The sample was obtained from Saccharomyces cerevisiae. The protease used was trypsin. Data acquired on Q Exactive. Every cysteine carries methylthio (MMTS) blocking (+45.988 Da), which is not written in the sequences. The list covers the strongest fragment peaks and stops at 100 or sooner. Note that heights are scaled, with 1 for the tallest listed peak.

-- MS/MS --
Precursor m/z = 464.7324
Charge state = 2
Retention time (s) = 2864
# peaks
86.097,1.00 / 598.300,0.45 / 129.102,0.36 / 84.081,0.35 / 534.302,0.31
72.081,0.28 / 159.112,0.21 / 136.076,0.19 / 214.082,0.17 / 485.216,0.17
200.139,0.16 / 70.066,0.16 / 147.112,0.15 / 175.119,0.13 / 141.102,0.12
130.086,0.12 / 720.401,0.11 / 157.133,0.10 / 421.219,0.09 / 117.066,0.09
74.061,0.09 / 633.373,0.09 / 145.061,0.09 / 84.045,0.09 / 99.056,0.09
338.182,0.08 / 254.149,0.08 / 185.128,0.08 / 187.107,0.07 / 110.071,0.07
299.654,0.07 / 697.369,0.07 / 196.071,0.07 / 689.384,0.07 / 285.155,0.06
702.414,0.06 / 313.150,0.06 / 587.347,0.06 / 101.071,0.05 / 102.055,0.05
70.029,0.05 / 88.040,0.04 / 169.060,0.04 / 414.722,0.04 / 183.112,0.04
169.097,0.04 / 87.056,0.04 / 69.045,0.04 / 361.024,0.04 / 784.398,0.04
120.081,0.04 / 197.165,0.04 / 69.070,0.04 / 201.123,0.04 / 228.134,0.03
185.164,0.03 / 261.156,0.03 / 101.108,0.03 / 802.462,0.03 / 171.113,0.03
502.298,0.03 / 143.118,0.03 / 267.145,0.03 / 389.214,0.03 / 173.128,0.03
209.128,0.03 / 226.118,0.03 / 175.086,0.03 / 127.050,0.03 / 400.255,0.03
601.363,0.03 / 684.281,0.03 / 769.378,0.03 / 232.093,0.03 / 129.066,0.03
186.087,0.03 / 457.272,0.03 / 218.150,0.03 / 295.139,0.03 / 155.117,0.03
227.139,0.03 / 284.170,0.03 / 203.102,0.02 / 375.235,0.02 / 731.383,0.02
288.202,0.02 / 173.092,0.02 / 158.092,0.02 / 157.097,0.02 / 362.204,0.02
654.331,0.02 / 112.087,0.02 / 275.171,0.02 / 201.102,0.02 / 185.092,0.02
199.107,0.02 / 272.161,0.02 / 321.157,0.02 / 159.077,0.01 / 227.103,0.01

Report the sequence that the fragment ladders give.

The precursor ion at m/z 464.7324 carries charge 2+, so its neutral mass is 927.450 Da.

y series, C-terminal end first, starting from the mass of water plus a proton (19.018):
y1 175.119: +156.101 = R
y2 338.182: +163.063 = Y
y3 485.216: +147.034 = M(+15.99)
y4 598.300: +113.084 = L/I
y5 697.369: +99.069 = V
y6 784.398: +87.029 = S
Delta mass, final y ion to intact peptide (MH+): 144.06 = a gap that fits G + S (order open)

Beginning at a proton (1.007), read the b ions from the N-terminus:
b2 145.061: +144.054 = a gap that fits G + S (order open)
b3 232.093: +87.032 = S

Putting the steps together: (144.054 Da)SVLM(ox)YR. This is not a full sequence. Any L could be I.

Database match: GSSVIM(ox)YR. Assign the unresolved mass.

- GS: calculated 144.053, observed 144.054
The peptide's calculated mass is 927.448 Da.

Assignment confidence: 0.99
Annotated peaks:
m/z 86.10: immonium L/I
m/z 598.30: y4
m/z 534.30: y4-CH4SO
m/z 72.08: immonium V
m/z 136.08: immonium Y
m/z 214.08: b3-H2O
m/z 485.22: y3
m/z 175.12: y1
m/z 720.40: y6-CH4SO
m/z 421.22: y3-CH4SO
m/z 117.07: a2
m/z 633.37: y5-CH4SO
m/z 145.06: b2
m/z 338.18: y2
m/z 299.65: y4^2
m/z 697.37: y5
m/z 313.15: b4-H2O
m/z 784.40: y6
m/z 127.05: b2-H2O
m/z 232.09: b3
m/z 158.09: y1-NH3
m/z 112.09: immonium R-NH3
m/z 321.16: y2-NH3